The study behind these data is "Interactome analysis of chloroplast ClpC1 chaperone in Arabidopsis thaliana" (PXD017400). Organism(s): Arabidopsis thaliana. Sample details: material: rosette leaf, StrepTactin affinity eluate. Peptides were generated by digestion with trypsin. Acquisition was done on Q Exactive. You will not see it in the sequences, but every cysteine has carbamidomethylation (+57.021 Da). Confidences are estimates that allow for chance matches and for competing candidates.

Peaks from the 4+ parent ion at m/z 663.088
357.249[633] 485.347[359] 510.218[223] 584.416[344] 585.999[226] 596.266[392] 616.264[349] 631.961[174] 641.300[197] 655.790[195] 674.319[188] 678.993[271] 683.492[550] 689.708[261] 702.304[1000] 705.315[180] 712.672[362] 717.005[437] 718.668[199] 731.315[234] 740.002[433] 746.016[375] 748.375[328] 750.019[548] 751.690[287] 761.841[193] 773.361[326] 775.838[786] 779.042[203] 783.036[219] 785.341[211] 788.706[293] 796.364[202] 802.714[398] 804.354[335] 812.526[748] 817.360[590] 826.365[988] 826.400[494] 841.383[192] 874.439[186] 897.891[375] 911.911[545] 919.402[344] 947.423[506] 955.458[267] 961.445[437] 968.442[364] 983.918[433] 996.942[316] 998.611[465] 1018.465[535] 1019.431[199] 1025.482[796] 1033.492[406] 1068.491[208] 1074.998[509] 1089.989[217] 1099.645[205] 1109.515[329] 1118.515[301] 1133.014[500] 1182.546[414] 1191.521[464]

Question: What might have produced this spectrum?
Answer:
1. TAAYGHFGRDDPDFTWEVVKPLK (prob. 99%)

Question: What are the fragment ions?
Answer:
357.25,y(3) +PLK
485.35,y(4) +K
584.42,y(5) +V
683.49,y(6) +V
812.53,y(7) +E
998.61,y(8) +W
1099.65,y(9) +T
748.38,y(19)^3
826.40,y(21)^3 +AY
1191.52,b(11)
596.27,b(11)^2
702.30,b(13)^2 +PD
775.84,b(14)^2 +F
826.37,b(15)^2 +T
919.40,b(16)^2 +W
983.92,b(17)^2 +E
817.36,b(15)-H2O^2